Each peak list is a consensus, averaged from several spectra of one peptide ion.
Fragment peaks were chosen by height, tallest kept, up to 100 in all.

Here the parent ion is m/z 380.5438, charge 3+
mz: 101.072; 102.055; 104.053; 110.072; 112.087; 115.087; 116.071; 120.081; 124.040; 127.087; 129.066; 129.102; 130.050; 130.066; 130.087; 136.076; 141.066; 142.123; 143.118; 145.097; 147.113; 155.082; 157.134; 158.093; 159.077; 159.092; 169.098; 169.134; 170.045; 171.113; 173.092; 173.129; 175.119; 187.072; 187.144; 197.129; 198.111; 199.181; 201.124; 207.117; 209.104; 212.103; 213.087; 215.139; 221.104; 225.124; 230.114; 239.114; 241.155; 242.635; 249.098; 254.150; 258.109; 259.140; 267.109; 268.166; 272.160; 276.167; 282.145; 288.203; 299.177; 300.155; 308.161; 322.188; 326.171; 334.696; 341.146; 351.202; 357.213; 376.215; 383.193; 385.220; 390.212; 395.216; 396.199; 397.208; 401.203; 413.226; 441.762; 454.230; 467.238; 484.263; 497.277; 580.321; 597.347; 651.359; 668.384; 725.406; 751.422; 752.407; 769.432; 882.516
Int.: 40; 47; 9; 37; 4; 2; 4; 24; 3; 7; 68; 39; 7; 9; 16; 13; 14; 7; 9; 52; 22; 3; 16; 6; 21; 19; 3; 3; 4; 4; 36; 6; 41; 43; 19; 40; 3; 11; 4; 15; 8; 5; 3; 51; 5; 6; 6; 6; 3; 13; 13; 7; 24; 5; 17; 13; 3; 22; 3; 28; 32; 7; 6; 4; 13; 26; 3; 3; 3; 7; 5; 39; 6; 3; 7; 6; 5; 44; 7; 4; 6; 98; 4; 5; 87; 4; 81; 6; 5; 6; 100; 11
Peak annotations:
* 101.072 = a(2)+
* 102.055 = imm. E
* 110.072 = imm. H
* 112.087 = imm. R-NH3
* 129.066 = b(2)+
* 145.097 = TA-CO internal
* 155.082 = TA-H2O internal
* 158.093 = y(1)-NH3+
* 159.077 = GE-CO internal
* 173.092 = TA internal
* 175.119 = y(1)+
* 187.072 = GE internal
* 187.144 = IT-CO internal
* 197.129 = IT-H2O internal
* 198.111 = y(3)-H2O++
* 207.117 = y(3)++
* 209.104 = AH internal
* 215.139 = IT internal
* 221.104 = HT-H2O internal
* 230.114 = a(3)+
* 239.114 = HT internal
* 242.635 = y(4)++
* 258.109 = b(3)+
* 259.140 = y(2)-NH3+
* 276.167 = y(2)+
* 282.145 = GEI-H2O internal
* 299.177 = y(5)++
* 300.155 = GEI internal
* 322.188 = LAH internal
* 334.696 = y(6)++
* 357.213 = TALA internal
* 376.215 = y(7)-H2O++
* 385.220 = y(7)++
* 395.216 = y(3)-H2O+
* 396.199 = y(3)-NH3+
* 401.203 = GEIT internal
* 413.226 = y(3)+
* 441.762 = y(8)++
* 454.230 = b(5)-H2O+
* 467.238 = y(4)-NH3+
* 484.263 = y(4)+
* 497.277 = y(9)-H2O++
* 580.321 = y(5)-NH3+
* 597.347 = y(5)+
* 651.359 = y(6)-NH3+
* 668.384 = y(6)+
* 751.422 = y(7)-H2O+
* 752.407 = y(7)-NH3+
* 769.432 = y(7)+
* 882.516 = y(8)+
Rank 1: AGEITALAHTR
How sure: firm
Could also be: none found
Modifications: none; Formula: C48H82N16O16; Calculated mass: 1138.6095 Da; Backbone bonds with an ion: 9 of 10; Order taken from the database: A1-G2

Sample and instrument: Sample source (organism): Escherichia coli. These are HCD spectra.